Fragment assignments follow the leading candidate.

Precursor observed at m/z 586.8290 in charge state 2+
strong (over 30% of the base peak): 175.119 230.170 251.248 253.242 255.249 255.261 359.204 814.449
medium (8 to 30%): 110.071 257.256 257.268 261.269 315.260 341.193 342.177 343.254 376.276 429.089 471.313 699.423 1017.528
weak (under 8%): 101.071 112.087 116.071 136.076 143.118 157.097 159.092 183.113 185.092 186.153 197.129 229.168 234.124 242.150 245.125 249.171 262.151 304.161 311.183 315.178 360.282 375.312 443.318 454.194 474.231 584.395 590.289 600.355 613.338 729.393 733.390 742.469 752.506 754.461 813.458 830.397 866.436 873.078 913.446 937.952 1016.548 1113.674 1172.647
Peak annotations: y1 (175.119), y2 (262.151), y3 (359.204), y4 (474.231), y7 (830.397), b1 (343.254), b2 (471.313), b3 (584.395), b4 (699.423), b5 (814.449), y2-NH3 (245.125), y3-H2O (341.193), y3-NH3 (342.177), a1 (315.260), a2 (443.318), precursor (1172.647), imm. Q (101.071), imm. R-NH3 (112.087), whole tag (230.170)
Top hit: [TMT6plex]-LQLDDPSR
Match probability: 99%
Runners-up: nothing close
Chemical formula: C47[13C]4H86N13[15N]O17; Precursor error: +2.9 ppm; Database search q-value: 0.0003; Protein match: acetyl-CoA carboxylase (A0A3Q2C9J6); Location: 819-826; Species: Cyprinodon variegatus; Neutral mass: 1171.643 Da; Order taken from the database: none

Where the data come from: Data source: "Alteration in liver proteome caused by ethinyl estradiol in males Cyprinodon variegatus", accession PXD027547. Sample: Cyprinodon variegatus. Digestion was done with trypsin. The instrument was LTQ Orbitrap Elite.